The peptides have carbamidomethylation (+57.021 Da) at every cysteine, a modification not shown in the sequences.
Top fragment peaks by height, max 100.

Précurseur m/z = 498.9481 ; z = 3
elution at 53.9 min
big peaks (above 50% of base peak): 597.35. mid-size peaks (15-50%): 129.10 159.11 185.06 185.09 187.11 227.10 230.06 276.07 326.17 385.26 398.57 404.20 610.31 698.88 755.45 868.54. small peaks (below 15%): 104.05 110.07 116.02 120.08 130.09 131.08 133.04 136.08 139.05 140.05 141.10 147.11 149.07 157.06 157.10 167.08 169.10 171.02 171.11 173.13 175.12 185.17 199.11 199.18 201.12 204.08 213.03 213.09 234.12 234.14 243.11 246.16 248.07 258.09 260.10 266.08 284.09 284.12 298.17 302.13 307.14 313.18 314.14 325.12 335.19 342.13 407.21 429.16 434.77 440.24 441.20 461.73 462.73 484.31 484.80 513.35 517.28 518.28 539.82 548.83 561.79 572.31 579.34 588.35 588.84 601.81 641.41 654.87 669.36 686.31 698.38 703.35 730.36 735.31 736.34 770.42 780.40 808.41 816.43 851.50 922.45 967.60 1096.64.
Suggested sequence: VSDPEVLNQKPIR (confidence 99%)
Mods: none
Chemical formula: C65H111N19O21
Theoretical neutral mass: 1493.8202 Da
Cleavages seen: 11 of 12
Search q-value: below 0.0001
Species: Nematostella vectensis
Precursor neutral mass: 1493.822 Da
Residues the ladder does not order: P11-I12
Peak annotations: a2 at 159.11, b2-H2O at 169.10, y1 at 175.12, b2 at 187.11, b3-H2O at 284.12, b3 at 302.13, int. PEV at 326.17, int. DPE at 342.13, y3 at 385.26, y10^3+ at 398.57, int. SDPE at 429.16, y7^2+ at 434.77, int. DPEV at 441.20, y8^2+ at 484.31, y4 at 513.35, y9-H2O^2+ at 539.82, y9^2+ at 548.83, y10-H2O^2+ at 588.35, y10-NH3^2+ at 588.84, y10^2+ at 597.35, y5 at 641.41, y11^2+ at 654.87, y12^2+ at 698.38, y12^2+ isotope at 698.88, y6 at 755.45, y7-NH3 at 851.50, y7 at 868.54, y8 at 967.60, y9 at 1096.64

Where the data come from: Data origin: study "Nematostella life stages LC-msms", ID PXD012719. The sample analysed here came from Nematostella vectensis. For digestion, trypsin was used. Instrument and fragmentation method: Q Exactive, HCD.